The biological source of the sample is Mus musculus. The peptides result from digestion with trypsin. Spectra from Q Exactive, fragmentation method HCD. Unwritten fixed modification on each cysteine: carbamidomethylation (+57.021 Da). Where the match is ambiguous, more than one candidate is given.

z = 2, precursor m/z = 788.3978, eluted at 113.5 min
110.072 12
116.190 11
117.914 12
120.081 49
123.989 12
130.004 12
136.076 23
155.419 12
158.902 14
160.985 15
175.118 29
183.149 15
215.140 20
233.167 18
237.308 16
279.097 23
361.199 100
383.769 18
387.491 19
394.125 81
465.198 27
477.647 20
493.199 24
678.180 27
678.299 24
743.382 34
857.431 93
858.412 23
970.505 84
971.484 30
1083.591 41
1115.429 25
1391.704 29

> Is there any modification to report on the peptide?
No, none to report.

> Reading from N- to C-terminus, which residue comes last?
Arginine, symbol R.

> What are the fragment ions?
175.118 = y_1+ | 361.199 = y_2+ | 743.382 = y_6+ | 857.431 = y_7+ | 970.505 = y_8+ | 1083.591 = y_9+ | 279.097 = b_2+ | 394.125 = b_3+ | 493.199 = b_4+ | 465.198 = a_4+ | 136.076 = Y immonium

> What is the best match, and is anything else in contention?
YDDVLINGLPDWR, probability 99%

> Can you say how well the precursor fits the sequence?
The theoretical value, m/z 788.3937, yields a relative error of +5.2 ppm.

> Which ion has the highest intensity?
m/z: 361.199 | Ion: y_2+ | Description: the last 2 residues (WR), charge 1+

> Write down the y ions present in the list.
y1, y2, y6, y7, y8 and y9.

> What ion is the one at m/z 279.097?
Ion b_2+ is the peak at m/z 279.097: the first 2 residues (YD), charge 1+.